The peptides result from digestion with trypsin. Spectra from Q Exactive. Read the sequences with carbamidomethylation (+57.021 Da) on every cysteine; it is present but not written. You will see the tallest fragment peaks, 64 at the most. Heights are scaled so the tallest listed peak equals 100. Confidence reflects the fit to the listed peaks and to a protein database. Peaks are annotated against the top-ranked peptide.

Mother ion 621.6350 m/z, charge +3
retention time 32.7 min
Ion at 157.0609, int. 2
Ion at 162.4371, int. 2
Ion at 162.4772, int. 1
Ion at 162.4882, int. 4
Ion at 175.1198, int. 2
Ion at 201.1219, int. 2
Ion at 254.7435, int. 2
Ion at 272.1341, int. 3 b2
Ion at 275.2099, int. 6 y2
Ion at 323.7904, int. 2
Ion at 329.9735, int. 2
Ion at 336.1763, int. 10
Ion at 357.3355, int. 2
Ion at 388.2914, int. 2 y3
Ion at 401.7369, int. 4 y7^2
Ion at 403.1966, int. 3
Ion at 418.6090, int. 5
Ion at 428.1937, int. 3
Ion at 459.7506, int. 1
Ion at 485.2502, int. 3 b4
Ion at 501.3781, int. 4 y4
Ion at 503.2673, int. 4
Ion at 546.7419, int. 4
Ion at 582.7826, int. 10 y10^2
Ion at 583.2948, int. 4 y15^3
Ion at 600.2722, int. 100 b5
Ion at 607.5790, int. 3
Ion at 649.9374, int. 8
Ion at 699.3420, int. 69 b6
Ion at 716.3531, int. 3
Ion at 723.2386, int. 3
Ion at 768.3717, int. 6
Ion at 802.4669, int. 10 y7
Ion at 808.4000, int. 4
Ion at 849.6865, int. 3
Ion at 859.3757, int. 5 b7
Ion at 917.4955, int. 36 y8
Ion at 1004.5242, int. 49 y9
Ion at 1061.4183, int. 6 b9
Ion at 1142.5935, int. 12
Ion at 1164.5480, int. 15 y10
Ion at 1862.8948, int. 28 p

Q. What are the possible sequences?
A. DRVNDVCSN[Deamidated]GDELIKK
Chance of being right: 99%
Other contenders: n/a